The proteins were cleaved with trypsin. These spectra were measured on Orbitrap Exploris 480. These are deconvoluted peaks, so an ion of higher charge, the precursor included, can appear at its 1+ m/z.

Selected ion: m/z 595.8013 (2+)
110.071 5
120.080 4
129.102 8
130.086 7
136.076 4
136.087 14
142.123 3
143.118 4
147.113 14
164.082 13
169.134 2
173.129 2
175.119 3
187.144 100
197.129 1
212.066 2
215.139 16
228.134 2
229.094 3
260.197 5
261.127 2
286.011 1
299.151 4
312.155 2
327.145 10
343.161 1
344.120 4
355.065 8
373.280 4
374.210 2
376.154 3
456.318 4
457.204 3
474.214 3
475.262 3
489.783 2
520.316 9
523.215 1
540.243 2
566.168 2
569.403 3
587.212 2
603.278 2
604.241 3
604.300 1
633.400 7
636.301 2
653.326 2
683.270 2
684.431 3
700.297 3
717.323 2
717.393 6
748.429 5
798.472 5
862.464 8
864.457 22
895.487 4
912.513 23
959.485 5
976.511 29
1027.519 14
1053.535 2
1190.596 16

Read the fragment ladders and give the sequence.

Precursor m/z 595.8013, charge 2+, neutral mass 1189.588 Da.

y ladder from the C-terminus, baseline water + proton = 19.018:
y1 175.119: +156.101 = R
y? 475.262: +300.143 = an unread stretch
y? 604.300: +129.038 = E
y? 717.393: +113.093 = L/I
y? 864.457: +147.064 = F
y? 1027.519: +163.062 = Y
Taking the last y ion from MH+ leaves 163.08 = possibly Y

b ladder, starting at 1.007 for a proton, read from the N-terminus:
b1 164.082: +163.075 = possibly Y
b2 327.145: +163.063 = Y
b3 474.214: +147.069 = F

So far the sequence reads (163.075 Da)YFLE(300.143 Da)R, with masses in place of the unread parts. Mass does not tell L from I, so L stands for either.

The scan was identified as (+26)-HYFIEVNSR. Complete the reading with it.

The gap of 163.075 is (+26)-H, calculated 163.075.
The gap of 300.143 is VNS, calculated 300.143.
Its calculated mass is 1189.588 Da, and the precursor gives 1189.588.

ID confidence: 85%
Marked peaks: 110.071 [imm H] | 120.080 [imm F] | 136.076 [imm Y] | 136.087 [a1] | 164.082 [b1] | 175.119 [y1] | 299.151 [a2] | 327.145 [b2] | 343.161 [internal EVN] | 474.214 [b3] | 475.262 [y4] | 604.300 [y5] | 717.393 [y6] | 864.457 [y7] | 1027.519 [y8] | 1190.596 [p]